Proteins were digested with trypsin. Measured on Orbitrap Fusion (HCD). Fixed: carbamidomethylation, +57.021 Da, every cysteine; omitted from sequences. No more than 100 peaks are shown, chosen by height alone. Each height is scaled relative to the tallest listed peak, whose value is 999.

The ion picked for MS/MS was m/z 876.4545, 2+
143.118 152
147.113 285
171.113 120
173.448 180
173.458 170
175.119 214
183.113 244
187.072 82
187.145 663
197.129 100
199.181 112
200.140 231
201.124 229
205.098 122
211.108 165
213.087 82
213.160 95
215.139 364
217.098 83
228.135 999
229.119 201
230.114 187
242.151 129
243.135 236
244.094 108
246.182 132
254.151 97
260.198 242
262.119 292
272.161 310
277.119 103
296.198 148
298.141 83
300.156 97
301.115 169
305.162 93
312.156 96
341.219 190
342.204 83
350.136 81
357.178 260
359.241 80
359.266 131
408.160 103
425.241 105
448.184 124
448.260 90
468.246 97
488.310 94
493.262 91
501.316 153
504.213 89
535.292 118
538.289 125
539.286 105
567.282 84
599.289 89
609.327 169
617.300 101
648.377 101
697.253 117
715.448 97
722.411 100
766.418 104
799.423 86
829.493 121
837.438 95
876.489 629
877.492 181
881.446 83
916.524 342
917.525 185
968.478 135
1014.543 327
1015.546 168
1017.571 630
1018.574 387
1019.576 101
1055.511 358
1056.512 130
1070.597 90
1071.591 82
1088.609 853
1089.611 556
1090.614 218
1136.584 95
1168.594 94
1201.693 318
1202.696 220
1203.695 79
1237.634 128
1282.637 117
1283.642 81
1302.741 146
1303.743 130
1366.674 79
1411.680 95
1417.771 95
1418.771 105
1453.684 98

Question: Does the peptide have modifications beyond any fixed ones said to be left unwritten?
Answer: No modification to report.

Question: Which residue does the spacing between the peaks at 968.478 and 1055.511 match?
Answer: For a gap of 87.033, the match is serine (S), with residue mass 87.032.

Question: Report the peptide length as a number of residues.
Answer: Residue count: 15.

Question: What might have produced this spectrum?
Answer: INLENLSSDMFEIVK, 0.90

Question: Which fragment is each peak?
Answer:
m/z 147.113: y1
m/z 200.140: a2
m/z 211.108: b2-NH3
m/z 228.135: b2
m/z 246.182: y2
m/z 341.219: b3
m/z 342.204: internal EIV
m/z 357.178: internal NLE
m/z 359.266: y3
m/z 408.160: internal MFE
m/z 488.310: y4
m/z 567.282: b5-NH3
m/z 766.418: y6
m/z 881.446: y7
m/z 968.478: y8
m/z 1055.511: y9
m/z 1056.512: y9 iso1
m/z 1168.594: y10
m/z 1282.637: y11
m/z 1283.642: y11 iso1
m/z 1411.680: y12
Probably co-isolated: FGGADTLATSNTIAAAIR, 2+, precursor 875.46. Ions: y1 175.119, b2 205.098, b3 262.119, y3 359.241, b5 448.184, y5 501.316, y7 715.448, y8 829.493, y9 916.524, y10 1017.571, y11 1088.609, y12 1201.693, y13 1302.741, y14 1417.771